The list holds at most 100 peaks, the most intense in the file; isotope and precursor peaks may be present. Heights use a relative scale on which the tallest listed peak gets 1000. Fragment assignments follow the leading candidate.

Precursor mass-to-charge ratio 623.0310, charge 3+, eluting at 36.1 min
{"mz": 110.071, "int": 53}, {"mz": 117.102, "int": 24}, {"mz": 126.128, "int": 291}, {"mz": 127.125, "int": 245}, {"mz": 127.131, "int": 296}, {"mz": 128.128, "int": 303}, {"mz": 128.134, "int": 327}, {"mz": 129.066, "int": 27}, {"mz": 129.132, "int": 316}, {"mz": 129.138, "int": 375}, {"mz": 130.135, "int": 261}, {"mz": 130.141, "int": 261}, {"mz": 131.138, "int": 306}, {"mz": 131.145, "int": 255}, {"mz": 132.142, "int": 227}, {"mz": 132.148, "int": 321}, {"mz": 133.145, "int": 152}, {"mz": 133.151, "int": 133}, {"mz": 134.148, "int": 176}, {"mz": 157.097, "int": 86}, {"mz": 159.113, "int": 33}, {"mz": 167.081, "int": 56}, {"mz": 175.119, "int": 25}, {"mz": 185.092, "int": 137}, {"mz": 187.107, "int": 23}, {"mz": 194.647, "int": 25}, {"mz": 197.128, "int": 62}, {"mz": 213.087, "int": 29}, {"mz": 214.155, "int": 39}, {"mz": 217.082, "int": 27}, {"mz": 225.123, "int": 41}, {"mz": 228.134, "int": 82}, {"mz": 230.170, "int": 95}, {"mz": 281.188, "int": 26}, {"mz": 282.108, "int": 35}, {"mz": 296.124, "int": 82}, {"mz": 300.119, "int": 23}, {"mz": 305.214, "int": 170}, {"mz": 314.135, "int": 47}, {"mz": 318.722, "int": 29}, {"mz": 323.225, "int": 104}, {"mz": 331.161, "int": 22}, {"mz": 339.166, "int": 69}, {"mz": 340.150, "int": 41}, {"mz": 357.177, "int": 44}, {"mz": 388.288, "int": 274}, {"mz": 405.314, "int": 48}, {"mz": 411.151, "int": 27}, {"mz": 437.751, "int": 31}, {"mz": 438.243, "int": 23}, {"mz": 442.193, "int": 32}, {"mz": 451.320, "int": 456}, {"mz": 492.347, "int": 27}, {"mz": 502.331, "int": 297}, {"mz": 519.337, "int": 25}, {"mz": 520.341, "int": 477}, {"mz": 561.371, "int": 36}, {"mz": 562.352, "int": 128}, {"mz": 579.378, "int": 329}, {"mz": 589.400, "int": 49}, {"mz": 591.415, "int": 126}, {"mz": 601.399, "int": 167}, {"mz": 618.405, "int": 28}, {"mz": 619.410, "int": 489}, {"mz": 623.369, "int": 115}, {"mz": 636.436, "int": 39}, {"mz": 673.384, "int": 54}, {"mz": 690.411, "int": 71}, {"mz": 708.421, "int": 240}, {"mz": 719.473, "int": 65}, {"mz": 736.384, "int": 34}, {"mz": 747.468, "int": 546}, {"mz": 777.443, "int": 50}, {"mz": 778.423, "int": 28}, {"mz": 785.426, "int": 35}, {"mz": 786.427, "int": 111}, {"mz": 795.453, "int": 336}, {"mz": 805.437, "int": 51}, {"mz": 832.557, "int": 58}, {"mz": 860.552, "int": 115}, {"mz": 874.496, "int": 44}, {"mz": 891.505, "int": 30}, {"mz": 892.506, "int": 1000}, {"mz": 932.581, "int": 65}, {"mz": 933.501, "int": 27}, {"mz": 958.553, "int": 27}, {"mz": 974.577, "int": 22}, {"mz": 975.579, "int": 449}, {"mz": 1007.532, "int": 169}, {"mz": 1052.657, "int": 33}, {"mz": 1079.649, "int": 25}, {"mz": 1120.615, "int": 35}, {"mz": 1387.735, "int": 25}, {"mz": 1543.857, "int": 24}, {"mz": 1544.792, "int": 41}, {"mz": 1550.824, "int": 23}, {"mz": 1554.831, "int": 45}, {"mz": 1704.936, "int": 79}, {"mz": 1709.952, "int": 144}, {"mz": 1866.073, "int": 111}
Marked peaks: 451.32 y1 +K[TMTpro] | 579.38 y2 +Q | 708.42 y3 +E | 795.45 y4 +S | 892.51 y5 +P | 1007.53 y6 +D | 1120.62 y7 +I | 520.34 b2 +K[TMTpro]S | 619.41 b3 +V | 747.47 b4 +Q | 860.55 b5 +I | 975.58 b6 +D | 561.37 y2-H2O | 562.35 y2-NH3 | 690.41 y3-H2O | 777.44 y4-H2O | 778.42 y4-NH3 | 874.50 y5-H2O | 437.75 y5-H2O++ | 438.24 y5-NH3++ | 502.33 b2-H2O | 601.40 b3-H2O | 958.55 b6-NH3 | 405.31 a1 | 492.35 a2 | 591.42 a3 | 719.47 a4 | 832.56 a5 | 157.10 int(PS-CO) | 159.11 int(SV-CO) | 167.08 int(PS-H2O) | 185.09 int(PS) | 187.11 int(SV) | 213.09 int(DP) | 217.08 int(SE) | 228.13 int(VQ) | 282.11 int(DPS-H2O) | 296.12 int(PSE-H2O) | 300.12 int(DPS) | 314.14 int(PSE) | 357.18 int(QID) | 442.19 int(PSEQ) | 305.21 intact tag | 126.13 reporter ion | 127.13 reporter ion | 127.13 reporter ion | 128.13 reporter ion | 128.13 reporter ion | 129.13 reporter ion | 129.14 reporter ion | 130.14 reporter ion | 130.14 reporter ion | 131.14 reporter ion | 131.15 reporter ion | 132.14 reporter ion | 132.15 reporter ion | 133.15 reporter ion | 133.15 reporter ion | 134.15 reporter ion
Proposed peptides: {"K[TMTpro]SVQIDPSEQK[TMTpro]": "highly likely"}
Calculated mass: 1866.0708 Da
Intensity explained: 83%
Source protein: Ankyrin repeat and sterile alpha motif domain-containing protein 1B (Anks1b, P0C6S7)
Organism: Rattus norvegicus
Stretches of unproven order: K1-S2

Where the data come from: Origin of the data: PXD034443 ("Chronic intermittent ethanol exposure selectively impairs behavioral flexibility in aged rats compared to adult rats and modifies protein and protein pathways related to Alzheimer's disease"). Sample source (organism): Rattus norvegicus. Sample conditions: material: hippocampus; time: young adult (8 weeks old at start); tmt mix: ethanol gavage and water gavage rats; fraction: 21. Peptides were produced with trypsin as the protease. The instrument used was Q Exactive HF.